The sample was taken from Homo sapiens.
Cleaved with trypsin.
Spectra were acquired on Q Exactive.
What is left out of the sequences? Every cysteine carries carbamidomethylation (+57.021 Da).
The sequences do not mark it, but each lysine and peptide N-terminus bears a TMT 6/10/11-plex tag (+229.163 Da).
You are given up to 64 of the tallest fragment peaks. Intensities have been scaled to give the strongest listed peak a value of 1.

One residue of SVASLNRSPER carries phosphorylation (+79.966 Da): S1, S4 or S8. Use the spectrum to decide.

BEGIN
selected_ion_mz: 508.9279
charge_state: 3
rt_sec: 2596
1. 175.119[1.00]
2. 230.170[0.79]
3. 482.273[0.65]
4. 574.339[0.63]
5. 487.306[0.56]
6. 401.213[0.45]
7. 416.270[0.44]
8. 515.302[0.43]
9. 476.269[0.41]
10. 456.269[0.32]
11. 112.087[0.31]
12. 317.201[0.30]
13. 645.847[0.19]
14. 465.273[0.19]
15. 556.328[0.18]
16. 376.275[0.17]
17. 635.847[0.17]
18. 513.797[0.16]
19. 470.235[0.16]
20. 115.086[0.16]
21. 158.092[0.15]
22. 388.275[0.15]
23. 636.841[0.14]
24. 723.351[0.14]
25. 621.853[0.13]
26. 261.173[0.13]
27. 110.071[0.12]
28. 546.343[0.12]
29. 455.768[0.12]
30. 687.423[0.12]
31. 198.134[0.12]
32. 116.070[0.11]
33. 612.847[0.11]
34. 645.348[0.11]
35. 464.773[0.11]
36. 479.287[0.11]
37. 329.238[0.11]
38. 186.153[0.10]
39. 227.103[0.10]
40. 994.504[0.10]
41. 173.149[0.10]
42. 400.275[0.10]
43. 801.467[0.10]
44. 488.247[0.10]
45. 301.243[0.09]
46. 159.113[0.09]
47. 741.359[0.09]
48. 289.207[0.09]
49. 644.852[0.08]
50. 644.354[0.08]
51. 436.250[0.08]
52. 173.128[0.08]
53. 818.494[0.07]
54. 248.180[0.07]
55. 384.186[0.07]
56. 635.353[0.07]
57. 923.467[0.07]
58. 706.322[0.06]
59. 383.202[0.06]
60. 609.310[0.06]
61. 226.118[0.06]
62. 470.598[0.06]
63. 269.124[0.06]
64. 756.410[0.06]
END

A modification at S8 accounts for b7++ at 479.287, b4 at 574.339 and b5 at 687.423, whereas one at S4 does not. b2 at 416.270, b3 at 487.306 and b4 at 574.339: consistent with S8, not with S1. The modification lies on S8, hence SVASLNRS[+79.9663]PER.

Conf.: 0.99
Marked peaks: 175.119 y1, 401.213 y3, 317.201 b1, 416.270 b2, 487.306 b3, 574.339 b4, 687.423 b5, 801.467 b6, 479.287 b7++, 158.092 y1-NH3, 383.202 y3-H2O, 384.186 y3-NH3, 470.235 y4-H3PO4, 556.328 b4-H2O, 513.797 b8-H3PO4++, 289.207 a1, 388.275 a2, 546.343 a4, 476.269 parent-H3PO4+++, 227.103 internal-PE, 112.087 imm(R-NH3), 230.170 whole tag